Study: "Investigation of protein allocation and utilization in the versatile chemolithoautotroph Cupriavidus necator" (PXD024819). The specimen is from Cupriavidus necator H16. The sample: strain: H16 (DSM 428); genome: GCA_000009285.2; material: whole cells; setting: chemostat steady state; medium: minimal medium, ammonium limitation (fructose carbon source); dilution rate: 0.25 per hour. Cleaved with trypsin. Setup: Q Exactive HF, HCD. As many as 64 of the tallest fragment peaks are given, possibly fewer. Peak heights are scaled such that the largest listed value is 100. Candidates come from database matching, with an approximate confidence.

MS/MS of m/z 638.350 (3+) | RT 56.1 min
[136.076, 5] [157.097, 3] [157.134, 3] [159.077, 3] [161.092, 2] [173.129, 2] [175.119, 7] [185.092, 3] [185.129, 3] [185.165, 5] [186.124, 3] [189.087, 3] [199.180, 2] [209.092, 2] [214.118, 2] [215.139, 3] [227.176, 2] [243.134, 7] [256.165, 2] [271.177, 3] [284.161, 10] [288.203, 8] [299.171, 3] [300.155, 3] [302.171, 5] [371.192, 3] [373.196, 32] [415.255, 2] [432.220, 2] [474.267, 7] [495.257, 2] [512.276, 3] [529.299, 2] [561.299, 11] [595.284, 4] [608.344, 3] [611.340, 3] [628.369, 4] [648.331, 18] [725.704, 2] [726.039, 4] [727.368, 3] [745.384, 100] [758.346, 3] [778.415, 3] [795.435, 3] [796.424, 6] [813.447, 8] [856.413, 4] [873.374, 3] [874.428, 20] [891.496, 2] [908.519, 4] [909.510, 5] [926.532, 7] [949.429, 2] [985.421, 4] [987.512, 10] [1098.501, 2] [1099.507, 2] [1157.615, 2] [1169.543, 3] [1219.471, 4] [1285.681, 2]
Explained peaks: y1+ +R = 175.119; y2+ +I = 288.203; y4+ +GE = 474.267; y5+ +S = 561.299; y6+ +S = 648.331; y7+ +P = 745.384; y7++ = 373.196; y8+ +E = 874.428; y9+ +L = 987.512; y11+ +GL = 1157.615; y13+ +GA = 1285.681; b2+ +ST = 189.087; b3+ +L = 302.171; b4+ +L = 415.255; b5+ +N = 529.299; b6+ +V = 628.369; b9+ +GAG = 813.447; b10+ +L = 926.532; y2-NH3+ = 271.177; y7-H2O+ = 727.368; y8-H2O+ = 856.413; b3-H2O+ = 284.161; b5-NH3+ = 512.276; b6-NH3+ = 611.340; b9-H2O+ = 795.435; b9-NH3+ = 796.424; b10-H2O+ = 908.519; b10-NH3+ = 909.510; a2+ = 161.092; internal VG = 157.097; internal PS = 185.092; internal NV-CO = 186.124; internal LL-CO = 199.180; internal NV = 214.118; internal TL = 215.139; internal LL = 227.176; internal LE = 243.134; internal GAGL = 299.171; internal GEI = 300.155
Best candidate: STLLNVGAGLLEPSSGEIR
How sure: 99%
Modified residues: none; Formula: C82H141N23O29; Share of listed intensity explained: 82%; Source protein: ABC transporter ATP-binding protein (H16_A2382, Q0K944); Location: 52-70; Order taken from the database: S1-T2, G7-A8, G16-E17